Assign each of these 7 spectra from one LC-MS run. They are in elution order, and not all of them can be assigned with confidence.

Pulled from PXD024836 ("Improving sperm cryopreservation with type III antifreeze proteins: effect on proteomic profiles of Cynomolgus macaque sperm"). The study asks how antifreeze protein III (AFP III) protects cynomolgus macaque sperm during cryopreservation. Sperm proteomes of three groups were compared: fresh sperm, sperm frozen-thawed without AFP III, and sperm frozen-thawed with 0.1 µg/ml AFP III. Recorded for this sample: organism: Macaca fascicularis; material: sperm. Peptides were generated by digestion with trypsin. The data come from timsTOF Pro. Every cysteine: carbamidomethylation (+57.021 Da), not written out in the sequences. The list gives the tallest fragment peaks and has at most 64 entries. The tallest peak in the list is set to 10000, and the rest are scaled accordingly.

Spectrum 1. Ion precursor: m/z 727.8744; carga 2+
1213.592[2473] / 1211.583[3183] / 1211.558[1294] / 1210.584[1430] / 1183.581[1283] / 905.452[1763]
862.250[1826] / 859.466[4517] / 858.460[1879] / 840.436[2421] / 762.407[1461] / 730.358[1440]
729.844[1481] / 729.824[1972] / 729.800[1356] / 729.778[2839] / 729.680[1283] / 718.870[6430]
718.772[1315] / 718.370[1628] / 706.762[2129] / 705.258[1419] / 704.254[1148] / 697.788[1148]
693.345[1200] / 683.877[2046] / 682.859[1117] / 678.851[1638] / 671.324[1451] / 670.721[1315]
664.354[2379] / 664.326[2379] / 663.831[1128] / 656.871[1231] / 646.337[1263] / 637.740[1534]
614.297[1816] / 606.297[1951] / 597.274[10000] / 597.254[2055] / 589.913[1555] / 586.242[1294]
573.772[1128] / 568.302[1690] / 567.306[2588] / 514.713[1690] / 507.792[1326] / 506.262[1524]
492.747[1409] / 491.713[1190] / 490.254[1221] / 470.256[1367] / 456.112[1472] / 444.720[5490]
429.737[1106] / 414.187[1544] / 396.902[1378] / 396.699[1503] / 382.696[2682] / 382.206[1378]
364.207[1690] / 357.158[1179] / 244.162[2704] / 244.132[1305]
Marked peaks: nothing assigned
Likeliest peptide: unidentified
Measured neutral mass: 1453.734 Da

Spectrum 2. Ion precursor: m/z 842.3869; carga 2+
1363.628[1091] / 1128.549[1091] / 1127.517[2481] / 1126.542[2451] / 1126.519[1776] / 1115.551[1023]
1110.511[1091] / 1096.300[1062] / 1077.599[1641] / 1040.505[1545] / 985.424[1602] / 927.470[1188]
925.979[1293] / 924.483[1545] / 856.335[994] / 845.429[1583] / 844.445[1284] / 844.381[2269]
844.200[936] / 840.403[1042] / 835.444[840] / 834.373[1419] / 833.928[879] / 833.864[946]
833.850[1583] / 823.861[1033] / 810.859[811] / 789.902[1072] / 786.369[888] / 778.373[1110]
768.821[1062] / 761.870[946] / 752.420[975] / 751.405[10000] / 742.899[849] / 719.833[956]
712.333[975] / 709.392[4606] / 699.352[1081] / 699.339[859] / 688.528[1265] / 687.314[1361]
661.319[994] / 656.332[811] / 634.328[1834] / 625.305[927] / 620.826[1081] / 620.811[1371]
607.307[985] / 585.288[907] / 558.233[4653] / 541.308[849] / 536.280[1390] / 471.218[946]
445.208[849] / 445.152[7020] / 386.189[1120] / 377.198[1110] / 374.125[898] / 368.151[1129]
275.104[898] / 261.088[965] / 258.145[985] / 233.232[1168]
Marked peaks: int(GVT) = 258.145, b3 = 374.125, b4 = 445.152, y5 = 541.308, b5 = 558.233, y7 = 709.392, y15-NH3++ = 778.373, precursor-NH3++ = 833.864, b8-H2O = 856.335, y9 = 924.483, y11 = 1126.542
Likeliest peptide: [Glu->pyro-Glu]-EMMALSDNTPAGVTHK - uncertain
Measured neutral mass: 1682.759 Da

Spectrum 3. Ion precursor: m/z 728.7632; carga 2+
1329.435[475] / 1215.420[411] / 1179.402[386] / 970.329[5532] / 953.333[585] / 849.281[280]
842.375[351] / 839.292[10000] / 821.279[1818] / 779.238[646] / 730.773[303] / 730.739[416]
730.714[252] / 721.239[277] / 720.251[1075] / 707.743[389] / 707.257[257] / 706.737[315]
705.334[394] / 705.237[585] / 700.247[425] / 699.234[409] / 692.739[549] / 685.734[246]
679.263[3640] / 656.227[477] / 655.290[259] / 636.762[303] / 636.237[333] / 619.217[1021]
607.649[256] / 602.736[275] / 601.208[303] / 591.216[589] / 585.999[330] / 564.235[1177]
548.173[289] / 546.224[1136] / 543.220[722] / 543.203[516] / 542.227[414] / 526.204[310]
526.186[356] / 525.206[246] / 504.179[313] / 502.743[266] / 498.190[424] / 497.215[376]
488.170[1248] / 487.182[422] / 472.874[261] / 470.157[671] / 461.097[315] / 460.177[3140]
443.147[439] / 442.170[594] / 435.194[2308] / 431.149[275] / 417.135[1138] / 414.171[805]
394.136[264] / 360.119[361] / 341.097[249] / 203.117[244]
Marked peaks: y3 = 435.194, b5-NH3 = 470.157, b5 = 487.182, y4-H2O = 546.224, y4 = 564.235, b6-NH3 = 601.208, y10-NH3++ = 656.227, y5 = 679.263, y11++ = 700.247, precursor-NH3++ = 720.251, y6-H2O = 821.279, y6 = 839.292, y7 = 970.329
Likeliest peptide: GAND[Dehydrated]FMCDEMER - favoured
Measured neutral mass: 1455.512 Da

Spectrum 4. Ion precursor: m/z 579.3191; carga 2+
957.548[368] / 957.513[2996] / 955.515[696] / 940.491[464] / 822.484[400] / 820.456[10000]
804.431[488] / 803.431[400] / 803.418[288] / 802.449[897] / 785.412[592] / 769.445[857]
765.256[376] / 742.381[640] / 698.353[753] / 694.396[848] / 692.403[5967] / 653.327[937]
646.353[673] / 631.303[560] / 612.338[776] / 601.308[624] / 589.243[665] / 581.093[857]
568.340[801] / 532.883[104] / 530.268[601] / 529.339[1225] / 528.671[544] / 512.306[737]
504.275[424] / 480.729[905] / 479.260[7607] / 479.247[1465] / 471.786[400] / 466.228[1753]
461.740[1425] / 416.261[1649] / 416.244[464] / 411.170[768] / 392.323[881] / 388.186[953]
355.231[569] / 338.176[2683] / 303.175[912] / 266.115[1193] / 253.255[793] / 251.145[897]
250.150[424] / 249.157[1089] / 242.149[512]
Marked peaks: int(LQ) = 242.149, int(IH) = 251.145, y2 = 303.175, b3 = 338.176, int(LLQ) = 355.231, y3 = 416.261, b4 = 466.228, y7++ = 479.260, y4-NH3 = 512.306, y4 = 529.339, y5 = 692.403, b6 = 742.381, y6-NH3 = 803.431, y6 = 820.456, y7-NH3 = 940.491, y7 = 957.513
Likeliest peptide: SIHQYLLQR - secure
Measured neutral mass: 1156.624 Da
Peptide ends: one end was not made by the enzyme
Order not shown by the fragments: S1-I2, Q8-R9

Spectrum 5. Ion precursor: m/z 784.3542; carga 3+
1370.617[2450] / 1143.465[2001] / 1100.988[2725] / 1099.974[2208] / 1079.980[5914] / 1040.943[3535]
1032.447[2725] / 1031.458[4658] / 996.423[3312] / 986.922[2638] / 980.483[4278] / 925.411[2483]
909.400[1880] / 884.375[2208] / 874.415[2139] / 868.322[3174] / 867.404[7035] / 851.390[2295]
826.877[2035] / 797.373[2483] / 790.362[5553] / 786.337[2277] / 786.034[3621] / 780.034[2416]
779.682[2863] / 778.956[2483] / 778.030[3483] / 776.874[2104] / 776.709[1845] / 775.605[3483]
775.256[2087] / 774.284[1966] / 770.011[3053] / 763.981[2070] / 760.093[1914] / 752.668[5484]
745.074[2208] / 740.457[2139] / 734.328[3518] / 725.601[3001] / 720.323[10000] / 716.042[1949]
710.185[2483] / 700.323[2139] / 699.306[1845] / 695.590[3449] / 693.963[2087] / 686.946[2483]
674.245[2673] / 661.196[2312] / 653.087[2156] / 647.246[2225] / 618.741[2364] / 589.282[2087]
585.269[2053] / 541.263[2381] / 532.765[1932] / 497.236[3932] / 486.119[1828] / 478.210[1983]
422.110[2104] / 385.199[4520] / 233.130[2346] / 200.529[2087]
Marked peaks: y12-NH3++ = 734.328, b14-NH3++ = 790.362, b8 = 867.404, y7 = 884.375, b9 = 980.483, y8 = 1031.458, y9-NH3 = 1143.465
Likeliest peptide: AVTSHYHAIT[Dehydrated]QEFENFDTMK - outside chance or AVTSHYHAITQE[Dehydrated]FENFDTMK - outside chance
Measured neutral mass: 2350.041 Da

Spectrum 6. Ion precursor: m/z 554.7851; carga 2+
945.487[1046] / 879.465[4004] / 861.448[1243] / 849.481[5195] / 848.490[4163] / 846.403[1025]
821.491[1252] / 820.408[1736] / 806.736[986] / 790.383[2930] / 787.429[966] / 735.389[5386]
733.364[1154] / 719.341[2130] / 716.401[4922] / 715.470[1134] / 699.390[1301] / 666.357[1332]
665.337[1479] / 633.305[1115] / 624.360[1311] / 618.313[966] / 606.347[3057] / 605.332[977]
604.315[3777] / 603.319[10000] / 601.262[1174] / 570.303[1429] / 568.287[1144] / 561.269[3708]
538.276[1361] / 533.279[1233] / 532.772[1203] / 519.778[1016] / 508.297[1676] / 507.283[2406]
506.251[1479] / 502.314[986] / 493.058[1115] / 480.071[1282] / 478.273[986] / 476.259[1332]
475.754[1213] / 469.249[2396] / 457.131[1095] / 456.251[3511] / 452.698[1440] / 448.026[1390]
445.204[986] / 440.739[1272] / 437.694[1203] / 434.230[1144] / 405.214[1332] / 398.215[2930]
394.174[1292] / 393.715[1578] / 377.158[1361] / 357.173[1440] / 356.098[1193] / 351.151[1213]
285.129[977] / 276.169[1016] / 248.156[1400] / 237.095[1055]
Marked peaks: y2 = 248.156, int(LFH) = 398.215, y4 = 456.251, int(LFHA) = 469.249, y8++ = 475.754, y8++ isotope = 476.259, b5 = 506.251, y5 = 603.319, y6 = 716.401, b7 = 790.383, y7-H2O = 861.448, y7 = 879.465
Likeliest peptide: ASAYLFHATK - secure
Measured neutral mass: 1107.556 Da
Peptide ends: one end was not made by the enzyme
Order not shown by the fragments: A1-S2, T9-K10

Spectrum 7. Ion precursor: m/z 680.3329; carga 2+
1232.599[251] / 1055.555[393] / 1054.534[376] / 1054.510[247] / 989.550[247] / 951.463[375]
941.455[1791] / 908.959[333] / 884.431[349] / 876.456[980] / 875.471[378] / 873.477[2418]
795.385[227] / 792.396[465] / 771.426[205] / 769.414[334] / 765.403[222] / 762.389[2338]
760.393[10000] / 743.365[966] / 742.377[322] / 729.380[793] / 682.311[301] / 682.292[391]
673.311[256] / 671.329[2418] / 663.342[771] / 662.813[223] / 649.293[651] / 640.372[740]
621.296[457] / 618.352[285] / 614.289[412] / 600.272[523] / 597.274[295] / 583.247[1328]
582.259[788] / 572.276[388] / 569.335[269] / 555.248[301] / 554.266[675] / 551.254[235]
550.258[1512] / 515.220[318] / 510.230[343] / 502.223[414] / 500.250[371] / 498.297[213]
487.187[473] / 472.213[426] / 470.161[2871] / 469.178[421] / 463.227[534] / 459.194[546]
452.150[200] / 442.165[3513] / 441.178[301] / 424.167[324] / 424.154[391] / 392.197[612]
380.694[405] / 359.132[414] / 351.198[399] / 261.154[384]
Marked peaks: y2 = 261.154, int(N[Deamidated]GW) = 359.132, a4 = 459.194, y4 = 463.227, b4-H2O = 469.178, b4-NH3 = 470.161, int(N[Deamidated]GWL) = 472.213, b4 = 487.187, int(PISAM) = 500.250, y5 = 550.258, a5 = 572.276, b5-H2O = 582.259, b5-NH3 = 583.247, b5 = 600.272, int(PISAMN) = 614.289, y6 = 663.342, precursor-H2O++ = 671.329, y7-H2O = 742.377, y7-NH3 = 743.365, y7 = 760.393, b7-H2O = 792.396, y8 = 873.477
Likeliest peptide: QN[Deamidated]GWLPISAMNK - secure
Measured neutral mass: 1358.651 Da
Order not shown by the fragments: Q1-W4, A9-M10, N11-K12